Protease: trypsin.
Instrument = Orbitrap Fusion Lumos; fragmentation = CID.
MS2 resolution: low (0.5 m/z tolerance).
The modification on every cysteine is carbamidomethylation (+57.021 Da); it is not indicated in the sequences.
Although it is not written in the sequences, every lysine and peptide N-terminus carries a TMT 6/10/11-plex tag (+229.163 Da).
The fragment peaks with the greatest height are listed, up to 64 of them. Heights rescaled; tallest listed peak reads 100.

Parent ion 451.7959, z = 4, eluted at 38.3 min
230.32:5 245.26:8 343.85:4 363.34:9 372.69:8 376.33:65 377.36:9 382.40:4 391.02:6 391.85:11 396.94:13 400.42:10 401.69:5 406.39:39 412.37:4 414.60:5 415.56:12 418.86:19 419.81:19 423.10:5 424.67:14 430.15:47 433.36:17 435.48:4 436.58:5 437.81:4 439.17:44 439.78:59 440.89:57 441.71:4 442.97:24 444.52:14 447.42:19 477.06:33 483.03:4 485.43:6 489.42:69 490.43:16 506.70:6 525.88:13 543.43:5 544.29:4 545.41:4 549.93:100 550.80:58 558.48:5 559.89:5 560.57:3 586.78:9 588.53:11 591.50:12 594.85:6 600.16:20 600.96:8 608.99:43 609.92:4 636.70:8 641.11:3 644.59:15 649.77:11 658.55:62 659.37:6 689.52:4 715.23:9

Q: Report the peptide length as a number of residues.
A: The peptide is 10 residues long.

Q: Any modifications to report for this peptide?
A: Negative.

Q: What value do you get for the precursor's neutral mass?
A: 1803.154 Da, where the mass equals 4 times (m/z − 1.00728).

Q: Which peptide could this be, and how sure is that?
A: KTRPSSTVIK
How sure: highly likely, 90%

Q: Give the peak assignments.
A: {"y2": 489.42, "y1": 376.33, "b8²⁺": 658.55, "b7²⁺": 608.99, "b7³⁺": 406.39, "b9³⁺": 477.06, "p-H2O⁴⁺": 447.42, "y2 isotope": 490.43, "y3": 588.53, "y1 isotope": 377.36, "b9²⁺": 715.23, "y2²⁺": 245.26, "b6²⁺": 558.48, "y4": 689.52}

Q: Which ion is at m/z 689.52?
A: That's y4 at m/z 689.52, in other words the last 4 residues (TVIK), charge 1+.

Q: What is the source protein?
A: Heterochromatin protein 1-binding protein 3 (HP1BP3, Q5SSJ5), residues 508 to 517.

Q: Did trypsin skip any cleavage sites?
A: Yes; the enzyme missed 1, after K1.